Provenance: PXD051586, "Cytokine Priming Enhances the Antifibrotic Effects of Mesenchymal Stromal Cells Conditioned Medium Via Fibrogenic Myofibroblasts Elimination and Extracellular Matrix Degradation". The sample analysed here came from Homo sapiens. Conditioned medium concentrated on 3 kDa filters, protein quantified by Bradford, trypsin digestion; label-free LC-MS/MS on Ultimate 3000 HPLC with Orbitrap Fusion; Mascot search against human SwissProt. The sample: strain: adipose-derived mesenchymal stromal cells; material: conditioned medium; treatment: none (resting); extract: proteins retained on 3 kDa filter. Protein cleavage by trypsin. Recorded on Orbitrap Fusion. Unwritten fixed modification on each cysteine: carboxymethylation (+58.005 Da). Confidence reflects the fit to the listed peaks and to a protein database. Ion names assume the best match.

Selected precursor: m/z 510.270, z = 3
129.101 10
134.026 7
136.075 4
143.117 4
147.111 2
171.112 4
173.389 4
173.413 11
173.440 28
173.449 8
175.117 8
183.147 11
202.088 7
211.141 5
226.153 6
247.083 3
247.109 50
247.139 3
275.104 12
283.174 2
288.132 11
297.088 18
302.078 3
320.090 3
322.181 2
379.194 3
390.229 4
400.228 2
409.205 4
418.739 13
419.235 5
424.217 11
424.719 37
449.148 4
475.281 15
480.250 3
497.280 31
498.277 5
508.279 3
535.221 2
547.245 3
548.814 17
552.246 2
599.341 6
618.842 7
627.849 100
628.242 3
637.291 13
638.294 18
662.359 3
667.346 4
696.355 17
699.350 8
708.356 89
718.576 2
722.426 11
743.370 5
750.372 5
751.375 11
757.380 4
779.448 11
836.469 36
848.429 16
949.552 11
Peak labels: 143.117: LG-CO internal | 171.112: LG internal | 175.117: y1 | 226.153: PK internal | 247.109: a2 | 275.104: b2 | 283.174: GPK internal | 302.078: CGT-H2O internal | 320.090: CGT internal | 390.229: y7^2 | 400.228: y3 | 418.739: y8^2 | 475.281: y9^2 | 480.250: y4-NH3 | 497.280: y4 | 548.814: y10^2 | 599.341: y11^2 | 618.842: y12-H2O^2 | 627.849: y12^2 | 699.350: y13-H2O^2 | 708.356: y13^2 | 722.426: y6 | 779.448: y7 | 836.469: y8 | 949.552: y9
Leading candidate: LCGTFLGGPKPPQR
Match confidence: 0.99
Explained intensity: 59%
Bonds covered: 11 of 13
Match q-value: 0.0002
From protein: Cathepsin B (CTSB, P07858)
Species: Homo sapiens
Observed mass: 1527.788 Da
Residues whose order the peaks leave open: P9-K10, P12-Q13